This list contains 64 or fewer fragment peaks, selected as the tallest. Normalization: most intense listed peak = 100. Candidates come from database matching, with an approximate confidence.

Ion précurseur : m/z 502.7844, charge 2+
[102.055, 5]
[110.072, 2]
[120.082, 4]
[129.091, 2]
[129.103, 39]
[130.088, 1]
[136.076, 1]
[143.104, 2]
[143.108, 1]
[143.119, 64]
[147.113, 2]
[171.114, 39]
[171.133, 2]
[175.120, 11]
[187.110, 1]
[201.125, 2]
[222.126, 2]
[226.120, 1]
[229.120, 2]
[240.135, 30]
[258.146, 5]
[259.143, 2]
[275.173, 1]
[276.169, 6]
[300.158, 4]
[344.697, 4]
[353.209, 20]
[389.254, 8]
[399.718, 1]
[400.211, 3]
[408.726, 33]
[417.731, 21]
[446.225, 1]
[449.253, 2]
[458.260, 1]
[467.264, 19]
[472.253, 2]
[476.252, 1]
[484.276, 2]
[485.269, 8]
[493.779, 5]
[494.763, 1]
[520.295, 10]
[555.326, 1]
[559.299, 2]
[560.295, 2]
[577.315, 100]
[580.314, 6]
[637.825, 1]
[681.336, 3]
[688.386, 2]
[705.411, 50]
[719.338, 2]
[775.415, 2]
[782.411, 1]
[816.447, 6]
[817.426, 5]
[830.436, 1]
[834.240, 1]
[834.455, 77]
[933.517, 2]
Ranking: {"AVEKGLMTR": 0.98}
PTMs: none; Chemical formula: C42H77N13O13S; Error: +5.8 ppm; Bonds covered: 7 of 8; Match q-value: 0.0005; Precursor neutral mass: 1003.554 Da; Order taken from the database: L6-M7
Assigned peaks:
E immonium 102.06
a2 143.12
b2 171.11
y1 175.12
VE-CO internal 201.13
VE internal 229.12
EK-H2O internal 240.14
EK internal 258.15
y2-NH3 259.14
y2 276.17
b3 300.16
y6-NH3²⁺ 344.70
y6²⁺ 353.21
y7-H2O²⁺ 408.73
y7²⁺ 417.73
y8-H2O²⁺ 458.26
y8²⁺ 467.26
precursor-H2O²⁺ 493.78
y4 520.30
y5 577.32
y6-NH3 688.39
y6 705.41
y7-H2O 816.45
y7-NH3 817.43
y7 834.46
y8 933.52

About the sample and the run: Taxon: Desulfofundulus sp. TPOSR. The digestion used trypsin. The measurements used Orbitrap Exploris 480 as the mass spectrometer and HCD for fragmentation.